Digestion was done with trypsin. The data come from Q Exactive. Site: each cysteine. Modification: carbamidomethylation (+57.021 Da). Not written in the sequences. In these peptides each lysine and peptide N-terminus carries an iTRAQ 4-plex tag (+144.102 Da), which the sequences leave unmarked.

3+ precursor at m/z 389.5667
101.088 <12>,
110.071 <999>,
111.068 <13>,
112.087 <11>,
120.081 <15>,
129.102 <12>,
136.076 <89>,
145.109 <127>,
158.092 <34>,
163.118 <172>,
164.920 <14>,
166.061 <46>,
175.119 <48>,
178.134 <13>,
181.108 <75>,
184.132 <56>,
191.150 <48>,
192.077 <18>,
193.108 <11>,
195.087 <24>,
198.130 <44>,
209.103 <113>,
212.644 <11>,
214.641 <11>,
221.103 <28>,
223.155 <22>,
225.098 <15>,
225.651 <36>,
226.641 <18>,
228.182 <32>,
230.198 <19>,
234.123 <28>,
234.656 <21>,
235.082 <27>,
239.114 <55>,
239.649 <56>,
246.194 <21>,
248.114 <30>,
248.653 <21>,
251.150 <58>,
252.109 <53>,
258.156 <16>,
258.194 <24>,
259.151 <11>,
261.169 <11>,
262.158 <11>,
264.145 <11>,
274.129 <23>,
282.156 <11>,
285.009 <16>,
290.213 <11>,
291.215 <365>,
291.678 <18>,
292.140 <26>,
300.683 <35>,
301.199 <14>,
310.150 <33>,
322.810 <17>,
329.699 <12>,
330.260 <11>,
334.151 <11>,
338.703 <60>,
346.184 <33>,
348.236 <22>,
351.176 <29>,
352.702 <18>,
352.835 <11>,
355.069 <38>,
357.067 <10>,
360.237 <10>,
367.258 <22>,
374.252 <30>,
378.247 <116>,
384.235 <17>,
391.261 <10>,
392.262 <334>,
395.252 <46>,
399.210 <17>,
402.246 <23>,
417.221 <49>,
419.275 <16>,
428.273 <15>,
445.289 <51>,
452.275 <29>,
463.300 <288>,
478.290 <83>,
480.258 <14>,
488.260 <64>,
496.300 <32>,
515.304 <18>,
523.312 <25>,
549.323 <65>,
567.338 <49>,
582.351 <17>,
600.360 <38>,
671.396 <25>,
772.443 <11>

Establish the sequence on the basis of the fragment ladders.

Converting the precursor at m/z 389.5667 (3+) to neutral mass gives 1165.678 Da.

y series from the C-terminal end, starting value H2O + H+ (19.018):
y1 291.215: +272.197 = K(+144.10)
y2 392.262: +101.047 = T
y3 463.300: +71.038 = A
y4 600.360: +137.060 = H
y5 671.396: +71.036 = A
y6 772.443: +101.047 = T
The last y ion falls 394.24 short of MH+, which corresponds to a gap consistent with H + L/I, after taking off the terminal +144.10

Reading from the N-terminal end, the b series starts at a proton (1.007):
b1 258.194: +257.187 = L/I with the terminal +144.10
b2 395.252: +137.058 = H
b3 496.300: +101.048 = T
b4 567.338: +71.038 = A

The peptide that matches is LHTAHATK, with a calculated mass of 1165.681 Da. The masses do not tell L from I, so that choice is not read from the ladders.

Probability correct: 99%
Labelled peaks: 291.22 is y1 +K, 392.26 is y2 +T, 463.30 is y3 +A, 600.36 is y4 +H, 300.68 is y4^2, 671.40 is y5 +A, 772.44 is y6 +T, 258.19 is b1 +L, 395.25 is b2 +H, 198.13 is b2^2, 496.30 is b3 +T, 248.65 is b3^2, 567.34 is b4 +A, 352.70 is b5^2 +H, 374.25 is y2-H2O, 445.29 is y3-H2O, 582.35 is y4-H2O, 291.68 is y4-H2O^2, 478.29 is b3-H2O, 239.65 is b3-H2O^2, 549.32 is b4-H2O, 230.20 is a1, 367.26 is a2, 181.11 is int. AH-CO, 209.10 is int. AH, 221.10 is int. HT-H2O, 239.11 is int. HT, 292.14 is int. HTA-H2O, 310.15 is int. HTA, 110.07 is H immonium, 145.11 is intact tag